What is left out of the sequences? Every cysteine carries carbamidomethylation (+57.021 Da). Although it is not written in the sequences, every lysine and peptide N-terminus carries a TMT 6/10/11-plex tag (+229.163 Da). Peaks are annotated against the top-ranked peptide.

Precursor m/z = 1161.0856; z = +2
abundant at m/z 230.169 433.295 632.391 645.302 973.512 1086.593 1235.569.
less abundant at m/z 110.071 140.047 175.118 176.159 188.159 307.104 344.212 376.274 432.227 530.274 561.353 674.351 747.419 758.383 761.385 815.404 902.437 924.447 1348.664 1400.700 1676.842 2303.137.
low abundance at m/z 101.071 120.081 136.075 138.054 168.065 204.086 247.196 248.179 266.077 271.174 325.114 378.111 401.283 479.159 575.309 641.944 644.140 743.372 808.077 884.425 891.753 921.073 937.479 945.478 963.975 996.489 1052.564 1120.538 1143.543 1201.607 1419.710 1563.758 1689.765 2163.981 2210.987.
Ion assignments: y1 +K = 376.274 | y2 +G = 433.295 | y3 +Q = 561.353 | y4 +A = 632.391 | y5 +D = 747.419 | y7 +PE = 973.512 | y8 +L = 1086.593 | y9 +D = 1201.607 | y11 +AF = 1419.710 | y13 +GS = 1563.758 | y14 +L = 1676.842 | b1 +N = 344.212 | b3 +GE = 530.274 | b4 +D = 645.302 | b5 +L = 758.383 | b6 +G = 815.404 | b7 +S = 902.437 | b9 +AF = 1120.538 | b10 +D = 1235.569 | b11 +L = 1348.664 | b14 +PED = 1689.765 | b7-H2O = 884.425 | imm(Q) = 101.071 | imm(F) = 120.081 | tag ion = 230.169
ID: NGEDLGSAFDLPEDAQGK
Reliability: near certain, 99%
Modifications: only the fixed ones; Elemental formula: C94[13C]8H159N23[15N]2O36; Calculated monoisotopic mass: 2320.1589 Da; Mass error: -1.0 ppm; Matched intensity: 68%; Observed mass: 2320.157 Da; Order not fixed by the main ion series: G2-E3, A8-F9, P12-E13

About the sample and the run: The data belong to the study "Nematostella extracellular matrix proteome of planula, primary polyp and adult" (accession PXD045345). The sample comes from Nematostella vectensis. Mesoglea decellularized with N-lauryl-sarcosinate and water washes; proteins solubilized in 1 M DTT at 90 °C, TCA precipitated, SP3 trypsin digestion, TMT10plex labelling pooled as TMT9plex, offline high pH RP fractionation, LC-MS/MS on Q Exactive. Recorded for this sample: material: decellularized mesoglea (extracellular matrix). Enzyme: trypsin. Measured on Q Exactive.